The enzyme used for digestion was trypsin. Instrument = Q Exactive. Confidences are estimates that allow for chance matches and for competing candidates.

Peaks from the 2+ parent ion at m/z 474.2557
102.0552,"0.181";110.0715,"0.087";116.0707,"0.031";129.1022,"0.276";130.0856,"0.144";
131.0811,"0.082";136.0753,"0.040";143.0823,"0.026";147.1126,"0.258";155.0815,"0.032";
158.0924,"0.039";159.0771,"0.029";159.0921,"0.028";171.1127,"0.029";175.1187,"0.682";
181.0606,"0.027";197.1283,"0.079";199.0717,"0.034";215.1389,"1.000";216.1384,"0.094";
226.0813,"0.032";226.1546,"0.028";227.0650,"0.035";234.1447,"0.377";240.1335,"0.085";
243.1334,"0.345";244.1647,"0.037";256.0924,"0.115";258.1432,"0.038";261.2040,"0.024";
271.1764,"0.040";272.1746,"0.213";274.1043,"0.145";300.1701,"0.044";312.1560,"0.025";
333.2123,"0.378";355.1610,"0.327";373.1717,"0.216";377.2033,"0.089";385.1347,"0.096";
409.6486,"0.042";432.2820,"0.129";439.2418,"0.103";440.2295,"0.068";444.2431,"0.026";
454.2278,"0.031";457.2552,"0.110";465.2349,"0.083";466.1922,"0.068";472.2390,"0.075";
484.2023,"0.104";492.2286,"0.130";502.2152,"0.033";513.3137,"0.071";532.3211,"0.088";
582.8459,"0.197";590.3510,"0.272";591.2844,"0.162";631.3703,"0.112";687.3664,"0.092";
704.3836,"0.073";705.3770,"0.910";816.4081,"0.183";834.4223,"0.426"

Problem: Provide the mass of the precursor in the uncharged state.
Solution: With 1.00728 as the proton mass, (m/z − 1.00728) × 2 = 946.497 Da.

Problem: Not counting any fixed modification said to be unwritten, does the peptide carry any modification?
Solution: None.

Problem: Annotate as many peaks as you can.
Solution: 215.1389: a2, 705.3770: y7, 834.4223: y8, 333.2123: y3, 234.1447: y2, 243.1334: b2, 129.1022: y1-18, 590.3510: y6, 147.1126: y1, 373.1717: internal-DGTV, 816.4081: y8-18, 102.0552: Imm-E, 274.1043: internal-DGT, 130.0856: y1-17, 432.2820: y4, 256.0924: internal-DGT-18, 687.3664: y7-18, 240.1335: internal-GTV-18, 131.0811: internal-GT-28, 258.1432: internal-GTV, 159.0771: internal-GT

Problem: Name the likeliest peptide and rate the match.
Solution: LEDGTVVSK
Confidence in the match: 0.99

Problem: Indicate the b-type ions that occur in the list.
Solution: b2.

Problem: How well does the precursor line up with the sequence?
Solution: Expected m/z 474.2558; deviation -0.3 ppm.

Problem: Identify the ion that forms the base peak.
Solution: Peak at m/z 215.1389, assigned a2: the first 2 residues (LE), charge 1+, minus CO.